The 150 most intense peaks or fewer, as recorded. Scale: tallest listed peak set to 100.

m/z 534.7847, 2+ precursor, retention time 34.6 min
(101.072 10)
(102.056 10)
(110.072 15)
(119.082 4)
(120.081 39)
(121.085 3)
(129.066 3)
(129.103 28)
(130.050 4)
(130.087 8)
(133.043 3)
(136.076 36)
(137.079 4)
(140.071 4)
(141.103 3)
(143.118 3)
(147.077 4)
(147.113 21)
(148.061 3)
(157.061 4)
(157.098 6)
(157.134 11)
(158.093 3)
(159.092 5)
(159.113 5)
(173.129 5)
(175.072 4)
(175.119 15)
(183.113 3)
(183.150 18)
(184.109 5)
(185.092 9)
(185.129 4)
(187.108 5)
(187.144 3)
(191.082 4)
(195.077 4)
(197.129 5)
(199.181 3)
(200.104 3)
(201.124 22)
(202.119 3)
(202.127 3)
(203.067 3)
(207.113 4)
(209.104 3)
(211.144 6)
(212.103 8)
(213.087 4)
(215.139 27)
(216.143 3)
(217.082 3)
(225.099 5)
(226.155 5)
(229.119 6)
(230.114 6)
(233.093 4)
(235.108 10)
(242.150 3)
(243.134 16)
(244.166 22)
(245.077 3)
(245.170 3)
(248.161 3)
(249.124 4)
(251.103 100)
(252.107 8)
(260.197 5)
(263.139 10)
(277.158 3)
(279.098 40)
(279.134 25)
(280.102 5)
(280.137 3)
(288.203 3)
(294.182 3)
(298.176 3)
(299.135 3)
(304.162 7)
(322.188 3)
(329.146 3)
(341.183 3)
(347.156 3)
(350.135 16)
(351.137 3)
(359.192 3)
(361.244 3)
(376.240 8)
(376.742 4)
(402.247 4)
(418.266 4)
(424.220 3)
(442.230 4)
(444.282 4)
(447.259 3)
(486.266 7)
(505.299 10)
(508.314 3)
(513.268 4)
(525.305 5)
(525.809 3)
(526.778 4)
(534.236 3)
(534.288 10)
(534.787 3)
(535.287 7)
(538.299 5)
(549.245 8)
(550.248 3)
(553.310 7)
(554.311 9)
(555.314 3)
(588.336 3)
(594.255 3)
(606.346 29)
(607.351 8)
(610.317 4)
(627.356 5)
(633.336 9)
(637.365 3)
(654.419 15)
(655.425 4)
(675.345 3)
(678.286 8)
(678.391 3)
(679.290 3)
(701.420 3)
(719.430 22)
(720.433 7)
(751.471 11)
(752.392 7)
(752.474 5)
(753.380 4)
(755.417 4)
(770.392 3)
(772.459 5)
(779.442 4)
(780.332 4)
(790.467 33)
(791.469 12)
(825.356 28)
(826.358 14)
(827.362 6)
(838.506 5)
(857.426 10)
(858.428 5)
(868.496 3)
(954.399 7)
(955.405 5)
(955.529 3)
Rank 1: DYALTSGTIK
Conf.: 99%
Runners-up: n/a
Mods: none | Elemental formula: C47H77N11O17 | Theoretical neutral mass: 1067.5499 Da | Precursor mass error: +4.6 ppm | Intensity explained: 35%
Identified fragments: 251.103 a2 | 279.098 b2 | 136.076 imm. Y | 790.467 y8 | 606.346 y6 | 129.103 y1-18 | 719.430 y7 | 147.113 y1 | 350.135 b3 | 791.469 y8 isotope | 505.299 y5 | 252.107 a2 isotope | 130.087 y1-17 | 607.351 y6 isotope | 720.433 y7 isotope | 260.197 y2 | 772.459 y8-18 | 280.102 b2 isotope | 418.266 y4 | 137.079 imm. Y isotope | 588.336 y6-18 | 701.420 y7-18 | 347.156 internal-TSGT | 361.244 y3 | 534.787 prec^2 | 351.137 b3 isotope | 359.192 internal-LTSG

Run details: The sample was obtained from Actinia fragacea. enzyme=trypsin. Recorded with HCD fragmentation (instrument: Q Exactive HF).